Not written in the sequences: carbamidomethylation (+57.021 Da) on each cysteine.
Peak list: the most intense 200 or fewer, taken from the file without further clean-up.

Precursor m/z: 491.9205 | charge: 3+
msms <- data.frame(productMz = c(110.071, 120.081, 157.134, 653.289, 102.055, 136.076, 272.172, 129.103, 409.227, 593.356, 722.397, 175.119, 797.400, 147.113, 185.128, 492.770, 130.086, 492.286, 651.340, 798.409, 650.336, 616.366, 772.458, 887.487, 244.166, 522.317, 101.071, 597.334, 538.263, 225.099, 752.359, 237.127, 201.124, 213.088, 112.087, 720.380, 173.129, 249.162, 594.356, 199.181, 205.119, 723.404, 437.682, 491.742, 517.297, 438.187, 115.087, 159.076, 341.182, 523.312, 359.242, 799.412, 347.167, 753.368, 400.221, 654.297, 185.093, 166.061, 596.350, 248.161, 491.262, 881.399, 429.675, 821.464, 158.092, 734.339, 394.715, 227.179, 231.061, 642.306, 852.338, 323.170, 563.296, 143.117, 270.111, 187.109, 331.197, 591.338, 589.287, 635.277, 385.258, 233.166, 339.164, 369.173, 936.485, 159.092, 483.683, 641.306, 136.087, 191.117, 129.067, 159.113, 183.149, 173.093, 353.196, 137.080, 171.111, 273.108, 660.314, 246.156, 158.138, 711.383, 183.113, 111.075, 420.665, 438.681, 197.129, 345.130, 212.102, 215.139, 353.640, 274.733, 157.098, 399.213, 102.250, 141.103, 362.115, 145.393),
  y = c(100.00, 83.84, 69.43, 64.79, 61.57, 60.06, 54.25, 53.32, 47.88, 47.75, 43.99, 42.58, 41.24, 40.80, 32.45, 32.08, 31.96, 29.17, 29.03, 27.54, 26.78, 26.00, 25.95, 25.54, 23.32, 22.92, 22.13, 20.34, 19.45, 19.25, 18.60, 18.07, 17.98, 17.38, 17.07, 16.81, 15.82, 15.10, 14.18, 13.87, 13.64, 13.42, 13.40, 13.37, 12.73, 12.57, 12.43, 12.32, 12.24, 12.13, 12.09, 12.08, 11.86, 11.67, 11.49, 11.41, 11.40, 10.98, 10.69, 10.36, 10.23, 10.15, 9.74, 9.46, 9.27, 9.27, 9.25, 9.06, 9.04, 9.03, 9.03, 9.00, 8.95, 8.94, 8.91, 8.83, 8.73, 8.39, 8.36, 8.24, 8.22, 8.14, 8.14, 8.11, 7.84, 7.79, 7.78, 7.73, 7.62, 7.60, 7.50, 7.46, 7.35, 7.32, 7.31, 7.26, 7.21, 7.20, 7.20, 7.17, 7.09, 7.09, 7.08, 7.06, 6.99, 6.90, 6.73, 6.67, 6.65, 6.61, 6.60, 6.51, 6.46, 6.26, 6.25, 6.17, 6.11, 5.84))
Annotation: 175.119: y1 +R; 272.172: y2 +P; 205.119: y3++ +H; 522.317: y4 +L; 593.356: y5 +A; 722.397: y6 +E; 821.464: y7 +V; 936.485: y8 +D; 225.099: b2 +HS; 538.263: b5 +ALE; 653.289: b6 +D; 752.359: b7 +V; 881.399: b8 +E; 158.092: y1-NH3; 635.277: b6-H2O; 102.055: immonium E; 110.071: immonium H; 112.087: immonium R-NH3; 111.075: immonium H isotope; 594.356: y5 isotope; 654.297: b6 isotope; 723.404: y6 isotope; 753.368: b7 isotope
Possible peptides: {"HSALEDVEALHPR": "99%"}
Formula: C63H100N20O21
Calculated monoisotopic mass: 1472.7372 Da
Matched intensity: 30%
Bonds covered: 9 of 12
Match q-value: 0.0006
Source protein: Repulsive guidance molecule B (RGMB, Q6NW40)
Position in protein: 389-401
Taxon: Homo sapiens
Measured neutral mass: 1472.740 Da
Order not shown by the fragments: H1-S2, A3-E5

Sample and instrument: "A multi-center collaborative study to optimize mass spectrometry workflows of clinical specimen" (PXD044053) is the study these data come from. Taxon: Homo sapiens. The digest was prepared with trypsin. How were the ions fragmented? By HCD.